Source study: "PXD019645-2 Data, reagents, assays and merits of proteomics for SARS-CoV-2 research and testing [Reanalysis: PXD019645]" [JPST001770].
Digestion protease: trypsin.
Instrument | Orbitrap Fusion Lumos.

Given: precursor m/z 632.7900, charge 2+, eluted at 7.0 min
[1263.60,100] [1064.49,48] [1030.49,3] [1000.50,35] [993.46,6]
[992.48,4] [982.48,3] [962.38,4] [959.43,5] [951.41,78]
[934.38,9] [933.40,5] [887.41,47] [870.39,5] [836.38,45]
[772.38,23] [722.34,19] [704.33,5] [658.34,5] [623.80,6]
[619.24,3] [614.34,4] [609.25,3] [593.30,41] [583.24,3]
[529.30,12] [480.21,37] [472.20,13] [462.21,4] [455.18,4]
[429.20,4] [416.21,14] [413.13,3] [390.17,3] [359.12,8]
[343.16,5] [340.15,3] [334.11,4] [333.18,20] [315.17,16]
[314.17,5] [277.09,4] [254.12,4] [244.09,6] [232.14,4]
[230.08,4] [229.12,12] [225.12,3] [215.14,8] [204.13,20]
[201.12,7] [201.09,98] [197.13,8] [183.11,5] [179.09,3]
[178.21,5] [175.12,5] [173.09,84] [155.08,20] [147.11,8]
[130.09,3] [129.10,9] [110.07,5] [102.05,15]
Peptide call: AELDNELM(+15.99)EGK 0.99
Precursor error: +0.1 ppm; Share of listed intensity explained: 77%; Bond coverage: 9 of 10; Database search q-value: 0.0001; Neutral mass: 1263.565 Da; Residues the ladder does not order: A1-E2
Matched peaks: 201.09 b2; 173.09 a2; 951.41 y8; 1064.49 y9; 887.41 y8-CH4SO; 836.38 y7; 593.30 y5; 480.21 y4; 1000.50 y9-CH4SO; 772.38 y7-CH4SO; 204.13 y2; 333.18 y3; 722.34 y6; 315.17 y3-H2O; 102.05 imm(E); 416.21 y4-CH4SO; 472.20 ELDN internal; 529.30 y5-CH4SO; 229.12 LD internal; 934.38 y8-NH3; 129.10 y1-H2O; 359.12 DNE internal; 147.11 y1; 201.12 LD-CO internal; 244.09 NE internal; 314.17 b3; 933.40 y8-H2O; 704.33 y6-H2O; 343.16 LDN internal; 462.21 y4-H2O; 230.08 DN internal; 277.09 M(+15.99)E internal; 429.20 b4; 334.11 M(+15.99)EG internal; 130.09 y1-NH3; 390.17 ELM(+15.99) internal